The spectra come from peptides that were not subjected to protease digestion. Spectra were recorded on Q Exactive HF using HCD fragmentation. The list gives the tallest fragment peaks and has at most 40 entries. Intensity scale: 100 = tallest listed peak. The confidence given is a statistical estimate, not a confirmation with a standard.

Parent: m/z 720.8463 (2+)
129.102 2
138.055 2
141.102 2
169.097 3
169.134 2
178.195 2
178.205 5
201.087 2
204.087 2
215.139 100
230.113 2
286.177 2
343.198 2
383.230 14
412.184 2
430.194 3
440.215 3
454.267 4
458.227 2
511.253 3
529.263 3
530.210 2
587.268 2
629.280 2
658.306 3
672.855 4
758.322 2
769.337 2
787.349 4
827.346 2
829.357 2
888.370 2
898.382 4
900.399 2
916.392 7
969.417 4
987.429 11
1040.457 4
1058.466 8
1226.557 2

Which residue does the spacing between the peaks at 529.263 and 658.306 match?
The distance between the peaks is 129.043, which fits the residue mass of glutamate (E), 129.043.

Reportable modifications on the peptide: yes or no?
Modifications to report: none.

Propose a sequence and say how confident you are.
#1 AASAEVEEEAAPAPV (99%)

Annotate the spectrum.
141.10 = int(AP-CO), 169.10 = int(AP), 201.09 = int(AE), 215.14 = y2, 230.11 = b3, 286.18 = y3, 383.23 = y4, 412.18 = b5-H2O, 430.19 = b5, 454.27 = y5, 511.25 = b6-H2O, 529.26 = b6, 658.31 = b7, 769.34 = b8-H2O, 787.35 = b8, 898.38 = b9-H2O, 916.39 = b9, 969.42 = b10-H2O, 987.43 = b10, 1040.46 = b11-H2O, 1058.47 = b11, 1226.56 = b13

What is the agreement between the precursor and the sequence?
The calculated m/z comes out at 720.8463, for an error of 0.0 ppm.